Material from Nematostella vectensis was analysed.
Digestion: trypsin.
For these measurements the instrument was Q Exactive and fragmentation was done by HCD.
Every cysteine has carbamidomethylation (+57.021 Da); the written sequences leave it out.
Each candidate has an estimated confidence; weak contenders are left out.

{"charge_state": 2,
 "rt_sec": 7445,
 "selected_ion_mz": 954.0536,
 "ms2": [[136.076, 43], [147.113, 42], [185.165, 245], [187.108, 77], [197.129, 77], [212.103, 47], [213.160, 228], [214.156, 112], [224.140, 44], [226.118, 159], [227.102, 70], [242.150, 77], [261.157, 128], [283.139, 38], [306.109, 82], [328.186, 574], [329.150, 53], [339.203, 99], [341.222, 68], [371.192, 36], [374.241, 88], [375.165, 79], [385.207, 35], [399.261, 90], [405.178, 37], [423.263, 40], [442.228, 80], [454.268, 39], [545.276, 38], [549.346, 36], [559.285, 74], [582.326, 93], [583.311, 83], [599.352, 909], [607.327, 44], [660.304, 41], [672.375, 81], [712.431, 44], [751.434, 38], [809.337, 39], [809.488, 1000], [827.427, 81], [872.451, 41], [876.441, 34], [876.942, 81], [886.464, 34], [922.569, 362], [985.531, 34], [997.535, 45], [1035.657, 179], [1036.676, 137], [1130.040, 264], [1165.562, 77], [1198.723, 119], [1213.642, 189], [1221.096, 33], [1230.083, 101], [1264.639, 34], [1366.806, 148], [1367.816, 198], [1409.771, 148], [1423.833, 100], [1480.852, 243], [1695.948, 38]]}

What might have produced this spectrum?
IVDVGGPAYLLPLPQLNK
Estimated probability: 0.99

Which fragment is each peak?
147.113 y1 | 261.157 y2 | 374.241 y3 | 599.352 y5 | 712.431 y6 | 809.488 y7 | 922.569 y8 | 1035.657 y9 | 1198.723 y10 | 1366.806 y12 | 1423.833 y13 | 1480.852 y14 | 213.160 b2 | 328.186 b3 | 872.451 b9 | 985.531 b10 | 582.326 y5-NH3 | 185.165 a2 | 212.103 internal GGP | 214.156 internal QL-CO | 226.118 internal PQ | 242.150 internal QL | 283.139 internal GGPA | 339.203 internal LPQ | 371.192 internal VDVG | 136.076 imm Y | 1367.816 y12 M+1

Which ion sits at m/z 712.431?
m/z 712.431 = y6; the last 6 residues (LPQLNK), charge 1+.

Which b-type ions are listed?
b2, b3, b9 and b10.